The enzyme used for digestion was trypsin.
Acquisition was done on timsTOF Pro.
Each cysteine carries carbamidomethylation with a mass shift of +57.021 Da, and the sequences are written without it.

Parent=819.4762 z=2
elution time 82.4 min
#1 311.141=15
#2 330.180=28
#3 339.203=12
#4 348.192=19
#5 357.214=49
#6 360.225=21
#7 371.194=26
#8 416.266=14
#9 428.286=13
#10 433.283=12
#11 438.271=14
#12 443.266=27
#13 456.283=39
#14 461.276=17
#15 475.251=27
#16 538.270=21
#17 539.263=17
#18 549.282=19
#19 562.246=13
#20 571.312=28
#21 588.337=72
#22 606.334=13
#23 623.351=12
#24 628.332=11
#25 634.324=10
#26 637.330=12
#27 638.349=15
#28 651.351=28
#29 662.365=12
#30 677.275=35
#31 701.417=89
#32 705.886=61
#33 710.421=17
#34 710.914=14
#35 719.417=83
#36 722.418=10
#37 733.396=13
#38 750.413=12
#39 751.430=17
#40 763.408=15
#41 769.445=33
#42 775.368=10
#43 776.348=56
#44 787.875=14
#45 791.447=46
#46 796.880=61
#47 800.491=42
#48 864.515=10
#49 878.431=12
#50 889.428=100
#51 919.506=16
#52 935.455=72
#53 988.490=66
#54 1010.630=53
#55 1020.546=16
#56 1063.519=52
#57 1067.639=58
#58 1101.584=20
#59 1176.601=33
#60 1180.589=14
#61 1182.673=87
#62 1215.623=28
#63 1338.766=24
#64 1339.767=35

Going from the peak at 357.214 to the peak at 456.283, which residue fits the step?
It works out to 99.069, which fits valine (V) (residue mass 99.068).

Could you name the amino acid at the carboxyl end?
That is lysine (K).

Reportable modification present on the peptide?
Yes, it bears deamidation on N6.

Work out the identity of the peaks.
- 701.417: y6
- 1182.673: y11
- 719.417: y14^2
- 588.337: y5
- 1067.639: y10
- 1010.630: y9
- 357.214: b4
- 800.491: y7
- 456.283: b5
- 1339.767: y13 13C
- 571.312: b6
- 475.251: y4
- 371.194: internal VGVN[+0.9840]
- 1338.766: y13
- 360.225: y3
- 710.421: y14-18^2
- 438.271: b5-18
- 710.914: y14-17^2
- 428.286: a5
- 339.203: b4-18
- 628.332: b7

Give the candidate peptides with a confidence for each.
TVVGVN[+0.9840]GPLVILDNVK (prob. 99%)